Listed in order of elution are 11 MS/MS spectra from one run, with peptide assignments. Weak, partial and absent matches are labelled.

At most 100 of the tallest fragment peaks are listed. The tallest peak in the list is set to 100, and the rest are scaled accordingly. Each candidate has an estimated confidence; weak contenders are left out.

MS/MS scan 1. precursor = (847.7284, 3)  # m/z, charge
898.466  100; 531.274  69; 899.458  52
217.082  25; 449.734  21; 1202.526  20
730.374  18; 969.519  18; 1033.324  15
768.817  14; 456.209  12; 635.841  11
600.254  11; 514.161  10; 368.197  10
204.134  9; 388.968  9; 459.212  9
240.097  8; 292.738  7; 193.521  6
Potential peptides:
* SEAPAATEEQQQSSQAPAAQPTEGK: 0.90
Calculated mass: 2540.1627 Da
Protein match: 14-3-3 protein homolog (BMH1, O42766)
Position in protein: 236-260
Observed mass: 2540.163 Da
Cleavage: one end was not made by the enzyme
Matched peaks: y_2 at 204.134, b_2 at 217.082, y_9^2 at 449.734, b_5 at 456.209, y_5 at 531.274, y_7 at 730.374, y_9 at 898.466

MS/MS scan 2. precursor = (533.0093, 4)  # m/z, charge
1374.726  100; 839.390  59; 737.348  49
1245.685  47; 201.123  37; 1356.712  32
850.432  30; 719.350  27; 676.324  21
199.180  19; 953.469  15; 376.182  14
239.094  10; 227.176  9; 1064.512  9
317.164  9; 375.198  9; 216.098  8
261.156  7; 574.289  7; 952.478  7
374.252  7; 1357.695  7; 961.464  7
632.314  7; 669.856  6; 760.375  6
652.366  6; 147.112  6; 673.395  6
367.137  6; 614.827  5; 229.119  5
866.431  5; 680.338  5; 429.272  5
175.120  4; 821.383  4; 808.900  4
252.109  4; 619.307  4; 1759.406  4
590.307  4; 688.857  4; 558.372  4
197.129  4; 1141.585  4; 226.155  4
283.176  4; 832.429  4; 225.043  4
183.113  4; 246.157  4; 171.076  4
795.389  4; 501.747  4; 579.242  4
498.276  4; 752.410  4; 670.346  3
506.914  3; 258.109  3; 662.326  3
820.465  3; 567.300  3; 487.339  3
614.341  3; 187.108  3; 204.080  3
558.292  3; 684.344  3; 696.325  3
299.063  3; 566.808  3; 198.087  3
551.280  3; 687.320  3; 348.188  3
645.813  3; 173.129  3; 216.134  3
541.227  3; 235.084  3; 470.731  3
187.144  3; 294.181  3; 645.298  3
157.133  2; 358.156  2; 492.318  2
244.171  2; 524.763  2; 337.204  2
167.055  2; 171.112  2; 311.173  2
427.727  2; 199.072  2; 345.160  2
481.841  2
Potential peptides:
* NHDPKQQEESDFDALKAR selected as M+1: 0.90
Calculated mass: 2126.9981 Da
Protein match: Ist1p (IST1, Q5A7Q7)
Position in protein: 227-244
Observed mass: 2128.008 Da (M+1 peak)
Matched peaks: y_1 at 175.120, b_2-NH3 at 235.084, y_4^2 at 244.171, y_2 at 246.157, b_2 at 252.109, y_6^2 at 337.204, b_3 at 367.137, y_3 at 374.252, y_4 at 487.339, y_5 at 558.372, y_6 at 673.395, y_12-NH3^2 at 696.325, y_7 at 820.465, p^2 at 1064.512

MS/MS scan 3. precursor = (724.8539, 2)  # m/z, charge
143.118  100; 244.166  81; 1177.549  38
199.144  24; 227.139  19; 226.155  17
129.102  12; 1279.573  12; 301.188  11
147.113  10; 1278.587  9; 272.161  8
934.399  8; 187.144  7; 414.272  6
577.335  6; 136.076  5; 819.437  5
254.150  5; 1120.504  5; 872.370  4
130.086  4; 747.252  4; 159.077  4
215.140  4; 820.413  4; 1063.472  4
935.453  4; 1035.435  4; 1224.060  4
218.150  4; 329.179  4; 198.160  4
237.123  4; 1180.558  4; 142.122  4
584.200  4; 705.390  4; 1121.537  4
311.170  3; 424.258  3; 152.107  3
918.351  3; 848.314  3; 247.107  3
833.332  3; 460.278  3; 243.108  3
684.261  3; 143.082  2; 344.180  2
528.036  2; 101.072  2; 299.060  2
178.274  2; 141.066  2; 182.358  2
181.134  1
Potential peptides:
* (+57.02)-LTGGEDNQYGIPK: 0.70
* another sequence or form: 0.30
Observed mass: 1447.693 Da
Matched peaks: imm. Q at 101.072, y_1-H2O at 129.102, y_1-NH3 at 130.086, imm. Y at 136.076, internal-TG-H2O at 141.066, a_1 at 143.118, y_1 at 147.113, internal-TG at 159.077, y_2-H2O at 226.155, y_2-NH3 at 227.139, internal-NQ at 243.108, y_2 at 244.166, b_2-H2O at 254.150, b_2 at 272.161, a_3 at 301.188, b_3-H2O at 311.170, b_3 at 329.179, y_4 at 414.272, y_5 at 577.335, y_6 at 705.390, y_7 at 819.437, b_8 at 872.370, b_9 at 1035.435, y_11 at 1177.549, y_12 at 1278.587

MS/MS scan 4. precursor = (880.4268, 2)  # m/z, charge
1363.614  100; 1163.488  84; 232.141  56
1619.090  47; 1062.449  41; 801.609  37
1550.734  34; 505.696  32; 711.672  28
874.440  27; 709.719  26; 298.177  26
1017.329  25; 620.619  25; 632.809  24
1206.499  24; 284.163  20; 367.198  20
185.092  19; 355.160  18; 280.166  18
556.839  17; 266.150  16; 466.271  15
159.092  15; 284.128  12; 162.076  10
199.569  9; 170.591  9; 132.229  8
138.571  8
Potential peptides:
* IPSVTVTGGEAQEGSN(+0.98)GR: 0.90
Calculated mass: 1758.8384 Da
Protein match: Rab family GTPase (VPS21, Q59X89)
Position in protein: 180-197
Observed mass: 1758.839 Da
Matched peaks: y_2 at 232.141, internal-PSV-H2O at 266.150, b_3-H2O at 280.166, internal-PSV at 284.163, b_3 at 298.177, y_11 at 1062.449, y_12 at 1163.488, y_14 at 1363.614

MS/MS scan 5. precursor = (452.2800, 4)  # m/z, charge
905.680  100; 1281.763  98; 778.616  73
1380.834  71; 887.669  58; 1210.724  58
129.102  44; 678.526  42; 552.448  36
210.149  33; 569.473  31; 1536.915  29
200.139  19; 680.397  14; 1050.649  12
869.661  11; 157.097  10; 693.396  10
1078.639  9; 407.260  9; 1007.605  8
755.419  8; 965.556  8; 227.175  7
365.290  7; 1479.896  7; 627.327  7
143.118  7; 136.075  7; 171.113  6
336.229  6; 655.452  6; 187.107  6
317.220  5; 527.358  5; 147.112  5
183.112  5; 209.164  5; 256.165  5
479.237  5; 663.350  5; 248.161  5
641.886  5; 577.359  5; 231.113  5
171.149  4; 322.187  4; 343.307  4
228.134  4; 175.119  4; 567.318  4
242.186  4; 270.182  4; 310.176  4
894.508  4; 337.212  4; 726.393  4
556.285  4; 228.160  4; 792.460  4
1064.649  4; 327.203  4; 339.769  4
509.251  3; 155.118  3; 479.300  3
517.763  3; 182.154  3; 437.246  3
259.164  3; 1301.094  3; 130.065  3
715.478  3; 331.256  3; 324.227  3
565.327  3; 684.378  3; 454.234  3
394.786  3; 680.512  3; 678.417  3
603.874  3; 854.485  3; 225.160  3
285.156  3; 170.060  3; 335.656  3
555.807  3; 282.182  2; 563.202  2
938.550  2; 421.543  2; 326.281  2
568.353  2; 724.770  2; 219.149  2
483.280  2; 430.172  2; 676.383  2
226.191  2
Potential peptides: not identified
Observed mass: 1805.091 Da

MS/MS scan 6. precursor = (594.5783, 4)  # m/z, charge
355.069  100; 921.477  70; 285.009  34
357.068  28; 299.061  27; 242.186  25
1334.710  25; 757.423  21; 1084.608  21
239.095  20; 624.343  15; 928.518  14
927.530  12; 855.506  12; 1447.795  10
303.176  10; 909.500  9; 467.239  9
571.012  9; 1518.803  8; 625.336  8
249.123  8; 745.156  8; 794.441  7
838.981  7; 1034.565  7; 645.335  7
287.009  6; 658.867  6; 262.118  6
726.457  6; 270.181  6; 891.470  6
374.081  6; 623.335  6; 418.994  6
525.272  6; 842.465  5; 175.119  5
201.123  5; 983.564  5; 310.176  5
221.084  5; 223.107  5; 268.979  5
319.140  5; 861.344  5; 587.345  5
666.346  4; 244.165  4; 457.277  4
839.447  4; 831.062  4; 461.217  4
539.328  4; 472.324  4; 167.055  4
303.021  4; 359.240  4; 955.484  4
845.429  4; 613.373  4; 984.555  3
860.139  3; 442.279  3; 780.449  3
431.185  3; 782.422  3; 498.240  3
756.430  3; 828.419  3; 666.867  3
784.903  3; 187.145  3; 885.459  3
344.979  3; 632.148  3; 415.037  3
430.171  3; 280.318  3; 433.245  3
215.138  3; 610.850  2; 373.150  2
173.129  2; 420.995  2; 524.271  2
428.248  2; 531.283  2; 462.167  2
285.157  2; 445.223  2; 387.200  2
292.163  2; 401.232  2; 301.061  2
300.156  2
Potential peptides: no reliable match
Observed mass: 2374.284 Da

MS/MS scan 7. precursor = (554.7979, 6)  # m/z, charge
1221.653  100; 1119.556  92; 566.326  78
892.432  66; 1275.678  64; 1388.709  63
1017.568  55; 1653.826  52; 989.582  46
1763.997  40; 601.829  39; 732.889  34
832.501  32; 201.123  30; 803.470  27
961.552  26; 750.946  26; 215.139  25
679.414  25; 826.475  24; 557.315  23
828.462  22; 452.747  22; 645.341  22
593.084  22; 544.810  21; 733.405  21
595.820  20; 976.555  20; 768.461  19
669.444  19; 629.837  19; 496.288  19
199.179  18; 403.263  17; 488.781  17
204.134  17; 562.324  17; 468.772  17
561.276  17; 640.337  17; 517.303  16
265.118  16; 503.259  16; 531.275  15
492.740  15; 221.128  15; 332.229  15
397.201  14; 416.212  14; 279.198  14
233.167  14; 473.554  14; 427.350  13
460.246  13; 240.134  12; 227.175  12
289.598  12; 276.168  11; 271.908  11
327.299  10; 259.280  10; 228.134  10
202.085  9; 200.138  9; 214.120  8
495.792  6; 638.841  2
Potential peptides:
* KATDGGPHGAINVSVSEKAIDQSVEYVRPLGK selected as M+1: 0.90
Calculated mass: 3321.7317 Da
Observed mass: 3322.744 Da (M+1 peak)
Matched peaks: b_2 at 200.138, y_2 at 204.134, b_4 at 416.212, b_11^2 at 503.259, y_11-NH3^2 at 629.837, y_17^3 at 640.337, y_6 at 669.444, y_7 at 832.501, b_10 at 892.432, y_8 at 961.552, b_12 at 1119.556, y_26-NH3^2 at 1388.709

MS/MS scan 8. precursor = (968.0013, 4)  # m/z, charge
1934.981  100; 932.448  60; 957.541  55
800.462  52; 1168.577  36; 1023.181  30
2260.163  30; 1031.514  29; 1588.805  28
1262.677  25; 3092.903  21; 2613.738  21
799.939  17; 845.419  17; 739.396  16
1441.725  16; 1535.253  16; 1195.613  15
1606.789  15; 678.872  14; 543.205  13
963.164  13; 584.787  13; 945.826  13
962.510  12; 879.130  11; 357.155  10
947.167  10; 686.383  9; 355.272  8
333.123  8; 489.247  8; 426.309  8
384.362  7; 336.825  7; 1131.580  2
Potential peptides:
* KIIAC(+57.02)TIPSQEQSLKETFADQPLVHVSAGVENNNK selected as M+3: 0.85
* another sequence or form: 0.15
Calculated mass: 3864.9680 Da
Protein match: Pyrroline-5-carboxylate reductase (PRO3, A0A1D8PKZ7)
Position in protein: 33-67
Observed mass: 3867.976 Da (M+3 peak)
Matched peaks: internal-AC(+57.02)T at 333.123, b_3 at 355.272, b_4 at 426.309, y_4 at 489.247, y_11^2 at 584.787, y_14^2 at 739.396, y_8 at 845.419, y_9 at 932.448, b_25^3 at 945.826, y_10 at 1031.514, y_11 at 1168.577, y_26^2 at 1441.725, y_15-NH3 at 1588.805

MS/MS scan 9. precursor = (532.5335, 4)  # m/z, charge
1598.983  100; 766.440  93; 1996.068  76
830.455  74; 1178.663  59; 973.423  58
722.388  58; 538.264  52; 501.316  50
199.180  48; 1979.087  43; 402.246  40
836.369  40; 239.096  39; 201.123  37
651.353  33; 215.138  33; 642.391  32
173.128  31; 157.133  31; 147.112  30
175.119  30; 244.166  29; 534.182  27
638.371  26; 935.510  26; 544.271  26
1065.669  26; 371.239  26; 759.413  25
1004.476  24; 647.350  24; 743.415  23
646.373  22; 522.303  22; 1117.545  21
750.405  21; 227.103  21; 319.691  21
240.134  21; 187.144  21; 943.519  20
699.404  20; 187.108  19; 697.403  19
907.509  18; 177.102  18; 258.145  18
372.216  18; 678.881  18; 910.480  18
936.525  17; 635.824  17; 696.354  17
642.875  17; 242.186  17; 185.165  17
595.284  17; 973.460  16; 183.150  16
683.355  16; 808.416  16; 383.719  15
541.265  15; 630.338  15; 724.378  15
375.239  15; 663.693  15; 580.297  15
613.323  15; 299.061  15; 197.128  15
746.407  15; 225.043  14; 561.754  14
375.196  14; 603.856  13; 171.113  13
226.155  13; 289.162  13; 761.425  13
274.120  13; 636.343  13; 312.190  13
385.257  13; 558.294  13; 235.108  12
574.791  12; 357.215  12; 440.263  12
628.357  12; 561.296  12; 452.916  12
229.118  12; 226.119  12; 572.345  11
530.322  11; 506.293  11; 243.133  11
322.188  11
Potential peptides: unknown
Observed mass: 2126.105 Da

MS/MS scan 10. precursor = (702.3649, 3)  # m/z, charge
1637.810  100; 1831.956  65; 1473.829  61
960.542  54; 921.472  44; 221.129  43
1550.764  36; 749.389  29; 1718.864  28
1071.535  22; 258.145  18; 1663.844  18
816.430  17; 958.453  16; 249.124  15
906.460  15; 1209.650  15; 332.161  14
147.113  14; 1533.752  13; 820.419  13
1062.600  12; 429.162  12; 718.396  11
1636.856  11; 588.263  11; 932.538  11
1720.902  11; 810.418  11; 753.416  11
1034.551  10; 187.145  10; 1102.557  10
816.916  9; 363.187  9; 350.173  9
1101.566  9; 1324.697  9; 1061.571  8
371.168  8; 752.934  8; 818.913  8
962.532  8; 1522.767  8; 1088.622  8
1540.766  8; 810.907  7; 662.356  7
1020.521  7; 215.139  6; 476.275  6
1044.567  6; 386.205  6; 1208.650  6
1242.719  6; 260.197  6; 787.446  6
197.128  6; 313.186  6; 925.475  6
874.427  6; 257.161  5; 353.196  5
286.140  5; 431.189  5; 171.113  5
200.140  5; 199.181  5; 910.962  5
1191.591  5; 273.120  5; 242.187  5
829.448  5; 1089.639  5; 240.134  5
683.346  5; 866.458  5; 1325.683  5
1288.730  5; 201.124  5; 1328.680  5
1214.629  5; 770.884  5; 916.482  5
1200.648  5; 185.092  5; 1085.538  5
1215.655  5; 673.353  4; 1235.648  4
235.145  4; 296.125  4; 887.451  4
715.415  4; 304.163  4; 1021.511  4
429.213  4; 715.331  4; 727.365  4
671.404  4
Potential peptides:
* LKDENDVSGLITASC(+57.02)LLT(+27.99)K: 0.90
Calculated mass: 2104.0722 Da
Protein match: NADH-cytochrome b5 reductase 2 (MCR1, Q59M70)
Position in protein: 75-93
Observed mass: 2104.073 Da
Matched peaks: y_1 at 147.113, b_2 at 242.187, y_2-H2O at 258.145, y_5 at 662.356, b_6 at 715.331, y_6 at 749.389, y_15^2 at 810.418, y_7 at 820.419, b_17-H2O^2 at 906.460, y_8 at 921.472, b_9 at 958.453, y_9 at 1034.551, b_10 at 1071.535

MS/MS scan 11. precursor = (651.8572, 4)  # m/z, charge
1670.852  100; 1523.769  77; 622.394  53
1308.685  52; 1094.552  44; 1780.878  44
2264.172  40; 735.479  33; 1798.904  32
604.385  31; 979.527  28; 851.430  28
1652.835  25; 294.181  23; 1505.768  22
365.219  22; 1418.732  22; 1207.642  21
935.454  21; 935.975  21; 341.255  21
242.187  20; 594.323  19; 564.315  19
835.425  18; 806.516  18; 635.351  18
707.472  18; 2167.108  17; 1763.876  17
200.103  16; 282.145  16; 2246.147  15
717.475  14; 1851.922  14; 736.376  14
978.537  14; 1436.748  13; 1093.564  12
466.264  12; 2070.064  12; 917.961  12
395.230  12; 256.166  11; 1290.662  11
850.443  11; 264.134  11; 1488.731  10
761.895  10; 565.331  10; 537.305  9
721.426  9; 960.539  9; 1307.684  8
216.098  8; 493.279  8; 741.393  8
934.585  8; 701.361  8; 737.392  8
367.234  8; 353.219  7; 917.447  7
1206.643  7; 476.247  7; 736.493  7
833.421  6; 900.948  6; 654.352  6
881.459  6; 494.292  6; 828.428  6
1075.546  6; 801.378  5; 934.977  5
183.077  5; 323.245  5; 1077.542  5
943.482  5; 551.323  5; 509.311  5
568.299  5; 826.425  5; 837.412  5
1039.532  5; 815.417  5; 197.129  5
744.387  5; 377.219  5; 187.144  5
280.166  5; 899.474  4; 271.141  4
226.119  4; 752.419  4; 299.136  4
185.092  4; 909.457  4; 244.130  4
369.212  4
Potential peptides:
* LKVPPSIAQFSQTLDKNTAAQAFK selected as M+1: 0.50
* LKVPPSIAQFSQ(+0.98)TLDKNTAAQAFK: 0.20
* LKVPPSIAQ(+0.98)FSQTLDKNTAAQAFK: 0.10
* LKVPPSIAQFSQTLDKN(+0.98)TAAQAFK: 0.05
Observed mass: 2603.400 Da (M+1 peak)
Matched peaks, assuming the first: internal-TAA-H2O at 226.119, b_2 at 242.187, internal-TAA at 244.130, internal-PPS-H2O at 264.134, internal-AAQ at 271.141, internal-PPS at 282.145, y_2 at 294.181, b_3-H2O at 323.245, b_3 at 341.255, y_3 at 365.219, internal-PSIA at 369.212, internal-PPSI at 395.230, internal-PPSIA at 466.264, y_4-NH3 at 476.247, y_4 at 493.279, y_5 at 564.315, internal-PPSIAQ at 594.323, b_6-H2O at 604.385, b_6 at 622.394, y_6 at 635.351, y_12^2 at 654.352, b_7-H2O at 717.475, b_7 at 735.479, y_14^2 at 761.895, b_8 at 806.516, y_15-H2O^2 at 826.425, y_8-NH3 at 833.421, y_15^2 at 835.425, y_8 at 850.443, y_17^2 at 934.977, y_9 at 978.537, y_10-H2O at 1075.546, y_10 at 1093.564, y_11 at 1206.643, y_11+i at 1207.642, y_12-NH3 at 1290.662, y_12 at 1307.684, y_12+i at 1308.685, y_13-NH3 at 1418.732, y_14-NH3 at 1505.768, y_15-NH3 at 1652.835, y_16-NH3 at 1780.878, y_17-NH3 at 1851.922, y_21-NH3 at 2246.147

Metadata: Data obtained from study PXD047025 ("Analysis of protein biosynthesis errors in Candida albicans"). In terms of species, the sample is from Candida albicans. Conditions of this sample: strain: T0; genotype: wild type; material: cells; medium: YPD; time: exponential phase (OD 1.0-1.5). The proteins had been digested by trypsin. Note that the instrument was Q Exactive.